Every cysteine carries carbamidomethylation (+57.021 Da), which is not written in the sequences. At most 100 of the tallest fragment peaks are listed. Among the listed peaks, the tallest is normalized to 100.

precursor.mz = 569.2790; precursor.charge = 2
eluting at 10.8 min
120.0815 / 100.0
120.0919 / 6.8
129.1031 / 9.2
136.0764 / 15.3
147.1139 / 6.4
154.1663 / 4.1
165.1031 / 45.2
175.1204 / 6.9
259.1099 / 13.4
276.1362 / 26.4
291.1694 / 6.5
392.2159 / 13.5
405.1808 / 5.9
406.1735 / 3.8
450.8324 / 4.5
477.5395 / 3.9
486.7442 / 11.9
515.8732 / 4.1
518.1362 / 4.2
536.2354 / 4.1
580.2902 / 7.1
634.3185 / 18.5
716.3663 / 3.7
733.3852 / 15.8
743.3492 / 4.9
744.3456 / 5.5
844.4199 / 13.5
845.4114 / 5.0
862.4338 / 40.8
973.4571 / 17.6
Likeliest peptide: FQEVNQTGSK
Confidence: 99%
Modifications: none
Mass error: -2.4 ppm
Bonds covered: 6 of 9
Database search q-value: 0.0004
Observed mass: 1136.543 Da
Residues whose order the peaks leave open: F1-Q2, N5-Q6, G8-S9
Fragment ions: imm F 120.0815 | y8 862.4338 | b2 276.1362 | y6 634.3185 | y9-17 973.4571 | y7 733.3852 | y4 392.2159 | y8-18 844.4199 | b2-17 259.1099 | y9-18^2 486.7442 | y1-18 129.1031 | y3 291.1694 | y1 147.1139 | b3 405.1808 | y8-17 845.4114 | y7-17 716.3663

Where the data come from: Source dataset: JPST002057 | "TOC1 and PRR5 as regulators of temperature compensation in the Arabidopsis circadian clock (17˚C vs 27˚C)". Derived from Arabidopsis thaliana. The study asks how the Arabidopsis circadian clock keeps a near-24 h period across ambient temperatures, focusing on the clock repressors TOC1 and PRR5 and their temperature-dependent ubiquitination and degradation by the E3 ligase LKP2. Digestion: trypsin. Which instrument and fragmentation? Orbitrap Exploris 480 and HCD.